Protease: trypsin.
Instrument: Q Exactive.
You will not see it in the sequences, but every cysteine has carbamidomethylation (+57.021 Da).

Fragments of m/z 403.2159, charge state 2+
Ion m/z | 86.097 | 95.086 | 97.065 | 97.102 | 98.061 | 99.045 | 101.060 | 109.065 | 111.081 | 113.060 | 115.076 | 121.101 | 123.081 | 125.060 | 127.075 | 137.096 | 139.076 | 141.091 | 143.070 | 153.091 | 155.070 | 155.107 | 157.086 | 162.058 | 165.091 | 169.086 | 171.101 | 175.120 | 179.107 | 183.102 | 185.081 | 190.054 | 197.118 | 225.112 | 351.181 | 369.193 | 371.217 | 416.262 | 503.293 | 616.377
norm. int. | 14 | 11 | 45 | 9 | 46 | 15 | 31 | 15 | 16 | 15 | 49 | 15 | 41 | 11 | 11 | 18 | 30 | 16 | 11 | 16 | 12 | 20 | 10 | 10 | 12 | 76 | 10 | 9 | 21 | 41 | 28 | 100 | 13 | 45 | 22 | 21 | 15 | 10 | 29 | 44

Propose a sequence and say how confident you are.
(ac)-M(ox)LSVAAR
Reliability: 99%

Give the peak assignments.
m/z 86.097: L/I immonium
m/z 162.058: a_1
m/z 175.120: y_1
m/z 190.054: b_1
m/z 371.217: precursor-CH4SO^2
m/z 416.262: y_4
m/z 503.293: y_5
m/z 616.377: y_6

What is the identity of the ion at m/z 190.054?
The peak at m/z 190.054 comes from b_1, that is, the first residue (M), charge 1+.

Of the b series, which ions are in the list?
b1.

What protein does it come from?
Cytochrome b-c1 complex subunit Rieske, mitochondrial (Uqcrfs1, Q9CR68), residues 1 to 7.